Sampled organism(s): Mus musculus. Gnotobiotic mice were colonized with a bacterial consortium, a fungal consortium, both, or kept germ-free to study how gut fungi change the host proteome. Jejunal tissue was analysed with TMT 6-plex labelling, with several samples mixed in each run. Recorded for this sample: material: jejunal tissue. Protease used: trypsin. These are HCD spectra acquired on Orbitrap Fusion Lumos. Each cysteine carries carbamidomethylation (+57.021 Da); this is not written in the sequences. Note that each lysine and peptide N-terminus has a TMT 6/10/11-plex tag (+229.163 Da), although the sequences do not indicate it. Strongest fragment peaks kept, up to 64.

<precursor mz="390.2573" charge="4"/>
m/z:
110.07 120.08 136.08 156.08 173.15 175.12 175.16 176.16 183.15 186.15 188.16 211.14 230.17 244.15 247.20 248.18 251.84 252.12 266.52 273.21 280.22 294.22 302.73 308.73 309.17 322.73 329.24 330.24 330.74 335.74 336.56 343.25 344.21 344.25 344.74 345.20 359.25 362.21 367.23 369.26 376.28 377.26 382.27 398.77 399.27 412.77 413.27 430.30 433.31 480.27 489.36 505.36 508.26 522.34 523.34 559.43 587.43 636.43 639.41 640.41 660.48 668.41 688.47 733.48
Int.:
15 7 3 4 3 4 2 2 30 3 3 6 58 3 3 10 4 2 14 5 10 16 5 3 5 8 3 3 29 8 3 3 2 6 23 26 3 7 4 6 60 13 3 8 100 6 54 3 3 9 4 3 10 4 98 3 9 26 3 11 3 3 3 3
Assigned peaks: {"376.28": "y1", "523.34": "y2", "636.43": "y3", "733.48": "y4", "587.43": "b1", "294.22": "b1++", "688.47": "b2", "344.74": "b2++", "413.27": "b3++", "359.25": "y1-NH3", "335.74": "b2-H2O++", "559.43": "a1", "660.48": "a2", "183.15": "internal-PL-CO", "211.14": "internal-PL", "110.07": "immonium H", "120.08": "immonium F", "230.17": "tag ion"}
Ranked matches:
#1 KTHPLFK (firm, 99%)
Modified residues: only the fixed ones
Chemical formula: C66[13C]12H127N14[15N]3O15
Mass error: -0.7 ppm
Share of listed intensity explained: 53%
Backbone bonds with an ion: 6 of 6
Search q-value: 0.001
Observed mass: 1557.000 Da